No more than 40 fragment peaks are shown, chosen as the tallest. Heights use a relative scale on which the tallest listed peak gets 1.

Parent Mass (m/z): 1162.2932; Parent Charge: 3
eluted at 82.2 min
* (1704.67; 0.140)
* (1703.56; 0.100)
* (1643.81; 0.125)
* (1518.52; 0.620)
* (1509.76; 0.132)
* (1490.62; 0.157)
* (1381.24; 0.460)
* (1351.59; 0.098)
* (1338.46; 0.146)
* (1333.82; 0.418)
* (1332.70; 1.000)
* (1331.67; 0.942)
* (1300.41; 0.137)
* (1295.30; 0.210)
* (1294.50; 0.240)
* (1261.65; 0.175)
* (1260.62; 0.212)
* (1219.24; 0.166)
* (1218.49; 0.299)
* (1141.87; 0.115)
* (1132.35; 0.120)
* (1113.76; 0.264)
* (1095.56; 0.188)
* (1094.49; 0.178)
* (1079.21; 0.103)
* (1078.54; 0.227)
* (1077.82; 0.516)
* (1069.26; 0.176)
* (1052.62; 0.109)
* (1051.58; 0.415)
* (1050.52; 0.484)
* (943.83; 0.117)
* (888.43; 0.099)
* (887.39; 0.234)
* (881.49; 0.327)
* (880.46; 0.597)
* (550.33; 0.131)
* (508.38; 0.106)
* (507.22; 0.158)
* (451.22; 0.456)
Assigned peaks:
mz,ion
451.22,y1
550.33,y2
880.46,y5
1094.49,y7
1077.82,y18^2
1218.49,y21^2
507.22,b2
887.39,b6
1050.52,b7
1260.62,b9
1643.81,b14
1331.67,b10 or b24^2
881.49,y5 isotope
888.43,b6 isotope
1261.65,b9 isotope
Best hit: [+304.2071]-TTPPSVYPLAPGSAAQTNSM[+15.9949]VTLGC[+57.0215]LVK[+304.2071], 0.90
PTMs: a TMTpro tag on the N-terminus, oxidation on M20, carbamidomethylation on C25 and a TMTpro tag on K28
Calculated monoisotopic mass: 3483.8603 Da
Mass error: -0.7 ppm
Bond coverage: 10 of 27
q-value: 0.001
Order not fixed by the main ion series: T1-T2, P3-V6, P8-L9, P11-A14, A15-V21, T22-L23, G24-L26

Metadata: The specimen is from Homo sapiens. Enzyme: trypsin. Recorded with CID fragmentation (instrument: Orbitrap Fusion Lumos). Fragment m/z values are accurate only to about 0.5.